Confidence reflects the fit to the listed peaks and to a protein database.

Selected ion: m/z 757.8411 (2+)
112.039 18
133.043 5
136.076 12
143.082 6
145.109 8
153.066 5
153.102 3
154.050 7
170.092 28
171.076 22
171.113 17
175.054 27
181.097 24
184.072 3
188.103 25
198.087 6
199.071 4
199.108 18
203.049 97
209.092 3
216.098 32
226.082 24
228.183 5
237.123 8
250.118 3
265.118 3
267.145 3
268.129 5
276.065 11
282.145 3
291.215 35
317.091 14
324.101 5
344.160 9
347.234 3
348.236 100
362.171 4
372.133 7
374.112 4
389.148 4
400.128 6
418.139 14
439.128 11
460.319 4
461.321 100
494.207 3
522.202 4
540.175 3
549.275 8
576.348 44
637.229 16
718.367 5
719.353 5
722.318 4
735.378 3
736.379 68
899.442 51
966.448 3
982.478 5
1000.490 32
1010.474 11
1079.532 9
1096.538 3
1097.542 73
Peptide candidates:
1. (ac)-C(cam)NTPTYC(cam)DLGK(itraq4) | high
Modified residues: acetylation on the N-terminus, carbamidomethylation on C1, carbamidomethylation on C7 and an iTRAQ 4-plex tag on K11 | Molecular formula: C60[13C]3H99N16[15N]O22S2 | Calculated mass: 1513.6663 Da | Mass error: +0.9 ppm | Backbone bonds with an ion: 10 of 10 | Protein match: Non-selective voltage-gated ion channel VDAC3 (Vdac3, Q60931) | Observed mass: 1513.668 Da | Order not fixed by the main ion series: none
Fragment ions: imm(C(cam)) = 133.043 | imm(Y) = 136.076 | intact tag = 145.109 | internal LG = 171.113 | a1 = 175.054 | internal TP-H2O = 181.097 | internal NT-CO = 188.103 | internal NT-H2O = 198.087 | internal TP = 199.108 | b1 = 203.049 | internal NT = 216.098 | internal TY-CO = 237.123 | internal TY = 265.118 | internal C(cam)D = 276.065 | y1 = 291.215 | b2 = 317.091 | internal YC(cam) = 324.101 | internal PTY-H2O = 344.160 | y2 = 348.236 | internal PTY = 362.171 | internal C(cam)DL = 389.148 | b3-H2O = 400.128 | b3 = 418.139 | internal YC(cam)D = 439.128 | y3 = 461.321 | internal PTYC(cam) = 522.202 | internal TYC(cam)D = 540.175 | y8²⁺ = 549.275 | y4 = 576.348 | internal PTYC(cam)D = 637.229 | y5-H2O = 718.367 | y5-NH3 = 719.353 | y5 = 736.379 | y6 = 899.442 | y7-H2O = 982.478 | y7 = 1000.490 | y8-H2O = 1079.532 | y8 = 1097.542

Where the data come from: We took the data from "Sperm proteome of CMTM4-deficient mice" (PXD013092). In terms of species, the sample is from Mus musculus. Sample details: material: sperm; itraq mix: Cmtm4 knockout and wild type. The digest was prepared with trypsin. These spectra were measured on Q Exactive.